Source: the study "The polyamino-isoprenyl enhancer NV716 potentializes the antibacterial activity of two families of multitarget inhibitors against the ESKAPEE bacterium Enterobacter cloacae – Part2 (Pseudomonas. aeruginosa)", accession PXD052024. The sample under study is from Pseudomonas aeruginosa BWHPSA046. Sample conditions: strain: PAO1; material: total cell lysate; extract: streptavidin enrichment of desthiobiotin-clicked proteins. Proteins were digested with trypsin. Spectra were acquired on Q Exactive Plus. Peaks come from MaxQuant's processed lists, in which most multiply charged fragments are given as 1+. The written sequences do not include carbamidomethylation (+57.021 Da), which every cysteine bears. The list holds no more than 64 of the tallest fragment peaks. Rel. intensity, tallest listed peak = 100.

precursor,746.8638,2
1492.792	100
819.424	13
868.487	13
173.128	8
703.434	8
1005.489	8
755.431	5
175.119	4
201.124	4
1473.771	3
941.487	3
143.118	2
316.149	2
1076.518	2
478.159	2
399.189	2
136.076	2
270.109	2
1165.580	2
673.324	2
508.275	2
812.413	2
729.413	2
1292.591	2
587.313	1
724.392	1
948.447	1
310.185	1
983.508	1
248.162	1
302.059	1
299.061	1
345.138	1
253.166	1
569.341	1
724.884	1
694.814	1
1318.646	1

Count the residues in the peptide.
14 residues.

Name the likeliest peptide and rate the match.
SIDTAGEPVDM[Oxidation]ITK (confidence 0.99)

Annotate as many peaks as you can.
819.42 -> y7, 173.13 -> a2, 1005.49 -> y9, 755.43 -> y7-CH4SO, 201.12 -> b2, 941.49 -> y9-CH4SO, 316.15 -> b3, 1076.52 -> y10, 399.19 -> b4-H2O, 673.32 -> internal PVDM[Oxidation]IT, 508.28 -> y4, 1292.59 -> y12, 248.16 -> y2, 345.14 -> internal DTAG

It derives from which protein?
Chorismate synthase (aroC, Q9I344), residues 303 to 316.